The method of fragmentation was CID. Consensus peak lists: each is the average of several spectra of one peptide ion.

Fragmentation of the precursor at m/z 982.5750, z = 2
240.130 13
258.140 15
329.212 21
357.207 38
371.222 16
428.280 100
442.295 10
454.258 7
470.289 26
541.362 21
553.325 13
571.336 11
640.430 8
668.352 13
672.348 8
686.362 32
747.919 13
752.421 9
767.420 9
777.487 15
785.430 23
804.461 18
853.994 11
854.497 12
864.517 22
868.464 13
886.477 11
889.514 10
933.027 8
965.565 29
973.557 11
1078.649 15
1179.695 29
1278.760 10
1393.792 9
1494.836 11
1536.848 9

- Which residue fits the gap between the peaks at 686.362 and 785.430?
  Gap: 99.068 | Match: valine (V) | Residue mass: 99.068

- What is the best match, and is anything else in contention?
  VSAVITDVTLTSHVIPIAK
Probability: 99%

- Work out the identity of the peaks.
  240.13 b3-H2O; 258.14 b3; 329.21 a4; 357.21 b4; 371.22 internal SAVI; 428.28 y4; 442.30 a5; 470.29 b5; 541.36 y5; 553.33 b6-H2O; 571.34 b6; 640.43 y6; 668.35 b7-H2O; 686.36 b7; 747.92 y14++; 767.42 b8-H2O; 777.49 y7; 785.43 b8; 804.46 y15++; 853.99 y16++; 854.50 y16++ iso1; 864.52 y8; 868.46 b9-H2O; 886.48 b9; 889.51 y17++; 933.03 y18++; 965.57 y9; 973.56 precursor-H2O++; 1078.65 y10; 1179.70 y11; 1278.76 y12; 1393.79 y13; 1494.84 y14; 1536.85 b15

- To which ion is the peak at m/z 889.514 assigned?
  That's y17++ at m/z 889.514, in other words the last 17 residues (AVITDVTLTSHVIPIAK), charge 2+.

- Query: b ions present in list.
  b3, b4, b5, b6, b7, b8, b9 and b15.

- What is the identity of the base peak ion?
  m/z 428.280 is due to y4, that is, the last 4 residues (PIAK), charge 1+.